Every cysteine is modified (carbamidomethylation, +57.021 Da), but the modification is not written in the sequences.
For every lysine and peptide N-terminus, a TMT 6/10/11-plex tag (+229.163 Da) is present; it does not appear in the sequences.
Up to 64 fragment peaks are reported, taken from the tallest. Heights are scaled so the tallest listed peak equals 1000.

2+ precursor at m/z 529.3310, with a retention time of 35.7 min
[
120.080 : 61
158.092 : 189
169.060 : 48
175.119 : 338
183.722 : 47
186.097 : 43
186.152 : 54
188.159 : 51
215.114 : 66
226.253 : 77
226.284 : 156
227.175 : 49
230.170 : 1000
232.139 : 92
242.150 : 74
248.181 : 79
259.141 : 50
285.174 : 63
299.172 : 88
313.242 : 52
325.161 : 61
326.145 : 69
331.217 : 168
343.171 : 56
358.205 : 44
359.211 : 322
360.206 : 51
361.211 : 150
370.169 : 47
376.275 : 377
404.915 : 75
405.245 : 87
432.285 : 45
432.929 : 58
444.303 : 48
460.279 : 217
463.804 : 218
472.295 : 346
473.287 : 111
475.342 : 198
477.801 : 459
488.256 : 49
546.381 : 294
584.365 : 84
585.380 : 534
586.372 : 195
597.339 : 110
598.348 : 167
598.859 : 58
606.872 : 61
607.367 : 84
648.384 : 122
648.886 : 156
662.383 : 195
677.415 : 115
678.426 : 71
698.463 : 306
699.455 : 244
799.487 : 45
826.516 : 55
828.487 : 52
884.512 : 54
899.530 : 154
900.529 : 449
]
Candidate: EILLQGR, 0.70; alternatively ELILQGR, 0.30
These differ only by I and L, which have the same mass.
Peak annotations (best match):
158.092 → y1-17
175.119 → y1
215.114 → y2-17
230.170 → whole tag
232.139 → y2
285.174 → y5-17^2+
299.172 → LQG internal
331.217 → a1
343.171 → y3-17
359.211 → b1
360.206 → y3
444.303 → a2
472.295 → b2
473.287 → y4
585.380 → b3
586.372 → y5
698.463 → b4
699.455 → y6
826.516 → b5

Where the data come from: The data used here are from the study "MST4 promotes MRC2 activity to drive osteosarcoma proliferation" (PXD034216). Sample from Homo sapiens. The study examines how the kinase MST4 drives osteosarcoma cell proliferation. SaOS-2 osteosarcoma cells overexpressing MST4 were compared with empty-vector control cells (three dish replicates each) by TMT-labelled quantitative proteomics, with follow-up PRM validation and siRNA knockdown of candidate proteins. Sample details: strain: SaOS-2; material: osteosarcoma cells; tmt mix: MST4 overexpression and empty vector control, three replicates each. Proteolysis was carried out with trypsin. MS/MS on Orbitrap Fusion, fragmentation by HCD.